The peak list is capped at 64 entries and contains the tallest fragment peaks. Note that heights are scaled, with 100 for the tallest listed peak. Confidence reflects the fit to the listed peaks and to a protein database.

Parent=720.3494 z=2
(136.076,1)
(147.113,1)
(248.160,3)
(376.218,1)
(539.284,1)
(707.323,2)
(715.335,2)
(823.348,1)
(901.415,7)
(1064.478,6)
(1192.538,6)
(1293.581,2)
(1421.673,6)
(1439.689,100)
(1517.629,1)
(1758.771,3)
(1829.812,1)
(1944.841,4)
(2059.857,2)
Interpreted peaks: 147.113: y1 +K; 248.160: y2 +T; 376.218: y3 +Q; 539.284: y4 +Y; 715.335: b7; 901.415: b8 +W; 1064.478: b9 +Y; 1192.538: b10 +Q; 1293.581: b11 +T; 1439.689: precursor; 136.076: imm Y
Best candidate: SRAEAEAWYQTK
Estimated probability: 90%
Elemental formula: C63H94N18O21; Precursor error: +0.1 ppm; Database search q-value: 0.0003; Protein's organism: Mus musculus; Order taken from the database: S1-A7

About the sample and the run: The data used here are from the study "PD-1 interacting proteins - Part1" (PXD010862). The sample under study is from Mus musculus. Short-term expanded CD4+ T cells were lysed in n-dodecyl-β-maltoside buffer. Affinity purification was on Strep-Tactin beads with D-biotin elution, then tryptic digestion. Analysis was on an Orbitrap Fusion Lumos using DDA HCD for the spectral library and SWATH-MS for quantification. Recorded for this sample: material: CD4+ effector T cells; extract: Strep-Tactin affinity purification of PD-1 complexes. Protease: trypsin. Run on Orbitrap Fusion Lumos. Charge deconvolution was applied to those fragments whose charge was readable.